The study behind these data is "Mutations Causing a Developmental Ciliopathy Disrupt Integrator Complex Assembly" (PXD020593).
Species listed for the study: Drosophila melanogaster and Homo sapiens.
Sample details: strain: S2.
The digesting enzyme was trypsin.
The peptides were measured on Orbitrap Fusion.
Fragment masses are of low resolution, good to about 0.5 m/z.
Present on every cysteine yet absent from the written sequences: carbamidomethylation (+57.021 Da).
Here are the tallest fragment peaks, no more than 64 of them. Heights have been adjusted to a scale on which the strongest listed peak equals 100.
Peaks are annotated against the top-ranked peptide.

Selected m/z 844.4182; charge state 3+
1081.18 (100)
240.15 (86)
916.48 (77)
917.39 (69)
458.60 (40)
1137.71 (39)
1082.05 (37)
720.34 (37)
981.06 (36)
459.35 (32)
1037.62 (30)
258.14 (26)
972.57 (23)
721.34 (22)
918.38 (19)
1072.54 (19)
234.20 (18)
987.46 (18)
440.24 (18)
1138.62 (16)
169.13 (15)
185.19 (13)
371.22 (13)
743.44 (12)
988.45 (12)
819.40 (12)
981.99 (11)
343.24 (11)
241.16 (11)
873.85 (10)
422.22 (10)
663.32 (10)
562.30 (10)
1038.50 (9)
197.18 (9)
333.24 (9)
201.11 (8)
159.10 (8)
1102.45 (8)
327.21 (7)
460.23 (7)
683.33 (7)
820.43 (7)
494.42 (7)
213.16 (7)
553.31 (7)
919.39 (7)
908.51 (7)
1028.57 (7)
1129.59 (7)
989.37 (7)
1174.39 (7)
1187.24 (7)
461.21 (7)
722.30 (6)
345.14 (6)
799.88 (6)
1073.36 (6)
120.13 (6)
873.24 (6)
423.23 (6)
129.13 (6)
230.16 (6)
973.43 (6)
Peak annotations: {"y2+": 234.20, "y3+": 333.24, "y5+": 562.30, "y6+": 663.32, "y7+": 720.34, "y8+": 819.40, "y9+": 916.48, "y10+": 987.46, "y10++": 494.42, "y14++": 743.44, "y16++": 873.85, "y18++": 981.06, "y19++": 1037.62, "y20++": 1081.18, "y21++": 1137.71, "y22++": 1187.24, "b2+": 159.10, "b3+": 258.14, "b4+": 371.22, "y1-H2O+": 129.13, "b3-H2O+": 240.15, "b5-H2O+": 440.24, "b6-H2O+": 553.31, "a3+": 230.16, "a4+": 343.24, "imm F": 120.13, "y7+ M+1": 721.34, "y8+ M+1": 820.43, "y10+ M+1": 988.45}
Interpretation: GTVISLQSFLCNSDAPVGTTQVSK, carrying a sodium ion in place of a proton (+21.982 Da) at an undetermined site (confidence 0.90)
Protein match: Eukaryotic initiation factor 4B (eIF4B, Q7PLL3)
Position in protein: 13-36
Organism: Drosophila melanogaster
Neutral mass: 2530.233 Da